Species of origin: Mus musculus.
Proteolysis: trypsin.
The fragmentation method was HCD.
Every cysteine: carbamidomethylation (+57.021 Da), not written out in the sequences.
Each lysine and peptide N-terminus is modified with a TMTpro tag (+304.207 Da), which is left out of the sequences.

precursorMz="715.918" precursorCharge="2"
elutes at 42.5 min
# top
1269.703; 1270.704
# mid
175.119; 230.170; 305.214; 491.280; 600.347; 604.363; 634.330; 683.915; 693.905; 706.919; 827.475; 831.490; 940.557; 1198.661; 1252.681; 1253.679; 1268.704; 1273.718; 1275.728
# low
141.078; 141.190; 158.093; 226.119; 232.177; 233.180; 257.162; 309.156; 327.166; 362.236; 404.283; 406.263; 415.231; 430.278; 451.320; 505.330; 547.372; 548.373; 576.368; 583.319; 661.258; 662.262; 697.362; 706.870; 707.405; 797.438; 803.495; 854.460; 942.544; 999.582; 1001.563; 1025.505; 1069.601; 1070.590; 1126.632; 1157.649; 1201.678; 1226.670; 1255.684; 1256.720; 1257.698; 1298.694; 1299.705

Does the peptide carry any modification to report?
No, there is none to report.

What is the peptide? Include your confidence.
* GELLNPAGTVR [confident]

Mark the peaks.
| m/z | ion |
|---|---|
| 175.12 | y1 |
| 600.35 | y6 |
| 827.48 | y8 |
| 940.56 | y9 |
| 1069.60 | y10 |
| 362.24 | b1 |
| 491.28 | b2 |
| 604.36 | b3 |
| 831.49 | b5 |
| 999.58 | b7 |
| 1157.65 | b9 |
| 1256.72 | b10 |
| 158.09 | y1-NH3 |
| 257.16 | y2-NH3 |
| 415.23 | y4-NH3 |
| 583.32 | y6-NH3 |
| 697.36 | y7-NH3 |
| 576.37 | a3 |
| 803.50 | a5 |
| 706.92 | precursor-H2O 2+ |
| 707.41 | precursor-NH3 2+ |
| 226.12 | internal-PAG |
| 327.17 | internal-PAGT |
| 305.21 | intact tag |